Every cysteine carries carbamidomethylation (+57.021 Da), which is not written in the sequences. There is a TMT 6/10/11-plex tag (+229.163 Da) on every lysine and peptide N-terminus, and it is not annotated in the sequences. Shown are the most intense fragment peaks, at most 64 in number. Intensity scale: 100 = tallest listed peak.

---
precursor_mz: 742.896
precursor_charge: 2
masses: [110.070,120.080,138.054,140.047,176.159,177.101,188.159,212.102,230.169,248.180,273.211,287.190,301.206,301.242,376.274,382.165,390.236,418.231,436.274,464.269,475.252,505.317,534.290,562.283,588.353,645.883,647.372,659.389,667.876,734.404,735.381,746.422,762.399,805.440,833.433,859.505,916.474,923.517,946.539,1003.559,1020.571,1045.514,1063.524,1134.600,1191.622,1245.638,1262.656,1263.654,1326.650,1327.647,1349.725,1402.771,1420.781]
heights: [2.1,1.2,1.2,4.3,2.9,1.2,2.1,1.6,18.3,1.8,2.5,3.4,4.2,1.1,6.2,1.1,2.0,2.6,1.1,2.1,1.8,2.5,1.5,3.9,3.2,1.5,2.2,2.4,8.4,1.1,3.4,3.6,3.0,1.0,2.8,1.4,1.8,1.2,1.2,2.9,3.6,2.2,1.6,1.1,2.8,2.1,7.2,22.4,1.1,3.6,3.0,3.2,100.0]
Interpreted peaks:
| m/z | ion |
|---|---|
| 230.169 | whole tag |
| 287.190 | b1 |
| 376.274 | y1 |
| 390.236 | a2 |
| 418.231 | b2 |
| 475.252 | b3 |
| 505.317 | y2 |
| 534.290 | a4 |
| 562.283 | b4 |
| 588.353 | y3-CH4SO |
| 659.389 | y4-CH4SO |
| 734.404 | a6 |
| 746.422 | y5-CH4SO |
| 762.399 | b6 |
| 805.440 | a7 |
| 833.433 | b7 |
| 859.505 | y6-CH4SO |
| 916.474 | b8-CH4SO |
| 946.539 | y7-CH4SO |
| 1003.559 | y8-CH4SO |
| 1045.514 | b9-CH4SO |
| 1134.600 | y9-CH4SO |
Top candidate: GMGSLSAM(ox)EK
How sure: probable, 90%
PTMs: oxidation on M8
Monoisotopic mass: 1483.7780 Da
Bonds covered: 8 of 9
Observed mass: 1483.777 Da
Residues whose order the peaks leave open: L5-S6

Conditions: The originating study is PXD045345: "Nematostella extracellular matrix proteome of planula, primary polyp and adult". Sample origin: Nematostella vectensis. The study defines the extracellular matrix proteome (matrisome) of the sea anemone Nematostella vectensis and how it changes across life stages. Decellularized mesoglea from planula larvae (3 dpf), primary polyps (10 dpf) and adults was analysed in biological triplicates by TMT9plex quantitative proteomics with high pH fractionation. Recorded for this sample: material: decellularized mesoglea (extracellular matrix). For digestion, trypsin was used. Spectra were acquired on Q Exactive.